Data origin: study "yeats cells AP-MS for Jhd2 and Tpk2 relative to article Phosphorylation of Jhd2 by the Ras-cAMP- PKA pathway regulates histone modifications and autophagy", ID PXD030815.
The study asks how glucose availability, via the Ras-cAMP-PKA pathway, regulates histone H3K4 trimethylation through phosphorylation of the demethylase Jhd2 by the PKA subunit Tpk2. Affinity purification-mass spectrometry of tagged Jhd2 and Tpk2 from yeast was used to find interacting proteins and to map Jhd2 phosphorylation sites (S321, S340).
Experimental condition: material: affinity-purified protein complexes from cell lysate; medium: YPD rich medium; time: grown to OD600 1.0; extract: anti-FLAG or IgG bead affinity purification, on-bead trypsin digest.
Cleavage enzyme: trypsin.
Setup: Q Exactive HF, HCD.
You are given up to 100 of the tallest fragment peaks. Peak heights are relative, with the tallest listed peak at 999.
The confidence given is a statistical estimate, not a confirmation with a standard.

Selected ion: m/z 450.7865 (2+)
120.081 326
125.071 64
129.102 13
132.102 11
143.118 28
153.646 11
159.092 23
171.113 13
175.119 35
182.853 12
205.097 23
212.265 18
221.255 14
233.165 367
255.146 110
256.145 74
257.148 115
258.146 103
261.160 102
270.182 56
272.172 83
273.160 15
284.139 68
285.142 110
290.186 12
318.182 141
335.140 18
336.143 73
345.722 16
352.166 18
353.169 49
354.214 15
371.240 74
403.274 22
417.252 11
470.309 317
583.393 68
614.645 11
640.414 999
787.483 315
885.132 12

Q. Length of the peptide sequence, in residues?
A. 8 residues.

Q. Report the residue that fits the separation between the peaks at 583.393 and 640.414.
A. The gap amounts to 57.021; the matching residue is glycine (G) at residue mass 57.021.

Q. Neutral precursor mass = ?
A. The value is 899.558 Da, the product of (m/z − 1.00728) and 2.

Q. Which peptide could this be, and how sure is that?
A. IFGIVVPR
Conf.: 99%

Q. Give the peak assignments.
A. 120.081 Imm-F, 143.118 internal GI-CO, 171.113 internal GI, 175.119 y1, 205.097 internal FG, 233.165 a2, 255.146 y2-NH3, 261.160 b2, 270.182 internal GIV, 272.172 y2, 290.186 a3, 318.182 b3, 354.214 y3-NH3, 371.240 y3, 417.252 internal FGIV, 470.309 y4, 583.393 y5, 640.414 y6, 787.483 y7

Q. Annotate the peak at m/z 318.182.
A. At m/z 318.182 the ion is b3, which denotes the first 3 residues (IFG), charge 1+.

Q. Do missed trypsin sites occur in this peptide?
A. Missed sites: 0.

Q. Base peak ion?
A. At m/z 640.414: y6, corresponding to the last 6 residues (GIVVPR), charge 1+.

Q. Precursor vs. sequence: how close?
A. The m/z calculates to 450.7869, so the error is -0.9 ppm.